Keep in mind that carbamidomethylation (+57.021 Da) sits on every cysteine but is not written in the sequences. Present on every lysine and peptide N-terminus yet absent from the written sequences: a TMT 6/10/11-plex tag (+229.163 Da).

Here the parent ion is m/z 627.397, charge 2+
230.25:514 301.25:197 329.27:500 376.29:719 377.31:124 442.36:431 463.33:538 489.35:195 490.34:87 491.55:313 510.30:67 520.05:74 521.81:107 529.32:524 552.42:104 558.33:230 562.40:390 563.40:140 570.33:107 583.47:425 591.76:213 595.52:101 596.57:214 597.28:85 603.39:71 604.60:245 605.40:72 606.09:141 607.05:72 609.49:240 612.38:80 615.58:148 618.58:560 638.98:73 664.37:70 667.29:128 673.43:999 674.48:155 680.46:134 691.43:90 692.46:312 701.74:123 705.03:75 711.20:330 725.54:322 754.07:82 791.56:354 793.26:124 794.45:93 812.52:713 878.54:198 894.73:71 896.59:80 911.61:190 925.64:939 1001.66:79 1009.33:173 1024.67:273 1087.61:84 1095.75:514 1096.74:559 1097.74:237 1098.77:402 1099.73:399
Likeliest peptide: VLSYVSK
Confidence in the match: confident
Also possible: none close
Formula: C53[13C]8H102N10[15N]2O15 | Theoretical neutral mass: 1252.7797 Da | Bonds covered: 6 of 6 | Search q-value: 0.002 | Protein match: COP9 signalosome complex subunit 1 (GPS1, Q13098) | Location: 218-224 | Species: Homo sapiens | Cleavage: one end was not made by the enzyme | Residues the ladder does not order: none
Interpreted peaks: 301.25 a1; 329.27 b1; 376.29 y1; 377.31 y1 iso1; 442.36 b2; 463.33 y2; 529.32 b3; 562.40 y3; 563.40 y3 iso1; 618.58 precursor-H2O(2+); 664.37 a4; 692.46 b4; 725.54 y4; 791.56 b5; 812.52 y5; 878.54 b6; 925.64 y6

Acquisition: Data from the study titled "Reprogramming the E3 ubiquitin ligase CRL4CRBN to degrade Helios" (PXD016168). Sample from Homo sapiens. Sample details: run type: fraction series; strain: Jurkat; material: cells; health: T-cell acute lymphoblastic leukemia cell line; time: 4 hours; tmt channels: vehicle (DMSO) x3, ALV1 1 µM, ALV2 1 µM; fraction: 21. Digestion was done with trypsin. Acquired on Orbitrap Fusion Lumos with CID. MS2 resolution: low (0.5 m/z tolerance).